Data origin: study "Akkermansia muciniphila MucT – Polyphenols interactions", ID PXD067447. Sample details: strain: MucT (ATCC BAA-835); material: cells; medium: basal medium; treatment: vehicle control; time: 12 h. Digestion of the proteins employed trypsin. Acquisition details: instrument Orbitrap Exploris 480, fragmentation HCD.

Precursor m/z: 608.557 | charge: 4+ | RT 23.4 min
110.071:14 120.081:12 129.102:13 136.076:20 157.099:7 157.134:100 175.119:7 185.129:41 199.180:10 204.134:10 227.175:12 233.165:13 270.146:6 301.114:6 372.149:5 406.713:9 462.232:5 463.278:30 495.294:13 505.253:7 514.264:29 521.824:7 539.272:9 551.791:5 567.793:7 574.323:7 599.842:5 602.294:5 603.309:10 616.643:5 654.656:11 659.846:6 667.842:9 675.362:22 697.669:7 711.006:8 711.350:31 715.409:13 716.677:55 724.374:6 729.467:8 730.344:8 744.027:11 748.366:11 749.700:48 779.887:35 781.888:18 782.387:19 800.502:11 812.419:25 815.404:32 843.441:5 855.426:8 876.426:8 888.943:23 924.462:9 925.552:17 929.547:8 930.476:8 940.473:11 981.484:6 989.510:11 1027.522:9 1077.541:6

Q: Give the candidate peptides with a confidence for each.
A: AIVGENAFAHSSGIHQHGILNCR (near certain)

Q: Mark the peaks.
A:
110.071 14 immonium H
120.081 12 immonium F
129.102 13 internal VG-CO
136.076 20 none
157.099 7 internal VG
157.134 100 a2
175.119 7 y1
185.129 41 b2
199.180 10 internal IL-CO
204.134 10 none
227.175 12 internal IL
233.165 13 none
270.146 6 none
301.114 6 internal GEN
372.149 5 internal GENA
406.713 9 y7++
462.232 5 y8-NH3++
463.278 30 none
495.294 13 none
505.253 7 y4
514.264 29 none
521.824 7 none
539.272 9 y9++
551.791 5 none
567.793 7 none
574.323 7 none
599.842 5 none
602.294 5 none
603.309 10 none
616.643 5 y17+++
654.656 11 y18+++
659.846 6 none
667.842 9 y12++
675.362 22 y6
697.669 7 y19+++
711.006 8 none
711.350 31 y13++
715.409 13 none
716.677 55 y20+++
724.374 6 none
729.467 8 none
730.344 8 none
744.027 11 none
748.366 11 none
749.700 48 y21+++
779.887 35 y14++
781.888 18 none
782.387 19 none
800.502 11 none
812.419 25 y7
815.404 32 y15++
843.441 5 none
855.426 8 none
876.426 8 none
888.943 23 y16++
924.462 9 y17++
925.552 17 none
929.547 8 none
930.476 8 none
940.473 11 y8
981.484 6 y18++
989.510 11 none
1027.522 9 none
1077.541 6 y9

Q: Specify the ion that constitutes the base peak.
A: The annotation at m/z 157.134 is a2, which stands for the first 2 residues (AI), charge 1+, minus CO.